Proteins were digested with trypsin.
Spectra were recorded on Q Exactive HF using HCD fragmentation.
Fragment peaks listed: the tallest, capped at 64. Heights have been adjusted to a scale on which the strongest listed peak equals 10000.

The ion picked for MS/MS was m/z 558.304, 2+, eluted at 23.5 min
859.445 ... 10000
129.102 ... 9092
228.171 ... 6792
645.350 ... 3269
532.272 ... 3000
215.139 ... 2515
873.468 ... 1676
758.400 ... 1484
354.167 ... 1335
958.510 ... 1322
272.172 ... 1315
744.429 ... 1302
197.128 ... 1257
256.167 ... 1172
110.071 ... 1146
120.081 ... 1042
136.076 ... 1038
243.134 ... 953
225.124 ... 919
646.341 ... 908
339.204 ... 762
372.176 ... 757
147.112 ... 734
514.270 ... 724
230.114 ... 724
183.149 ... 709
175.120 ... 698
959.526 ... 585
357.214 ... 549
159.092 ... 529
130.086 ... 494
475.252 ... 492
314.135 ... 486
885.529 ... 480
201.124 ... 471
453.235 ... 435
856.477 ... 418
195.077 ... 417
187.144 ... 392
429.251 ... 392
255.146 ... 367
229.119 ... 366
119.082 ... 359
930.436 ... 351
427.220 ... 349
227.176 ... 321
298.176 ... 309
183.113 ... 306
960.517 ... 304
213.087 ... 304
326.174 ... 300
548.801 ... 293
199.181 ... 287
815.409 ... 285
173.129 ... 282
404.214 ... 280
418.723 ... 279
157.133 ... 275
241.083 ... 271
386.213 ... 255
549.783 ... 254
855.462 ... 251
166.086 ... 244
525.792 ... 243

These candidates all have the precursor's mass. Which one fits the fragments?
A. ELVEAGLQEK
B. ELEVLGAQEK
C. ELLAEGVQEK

Answer: B (ELEVLGAQEK). For the b and y ions, the match counts are 5 for A, 9 for B and 4 for C.

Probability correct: 0.90
Matched peaks: 147.112: y1; 404.214: y3; 475.252: y4; 532.272: y5; 645.350: y6; 744.429: y7; 873.468: y8; 243.134: b2; 372.176: b3; 129.102: y1-H2O; 130.086: y1-NH3; 855.462: y8-H2O; 225.124: b2-H2O; 354.167: b3-H2O; 453.235: b4-H2O; 215.139: a2; 549.783: prec-NH3^2+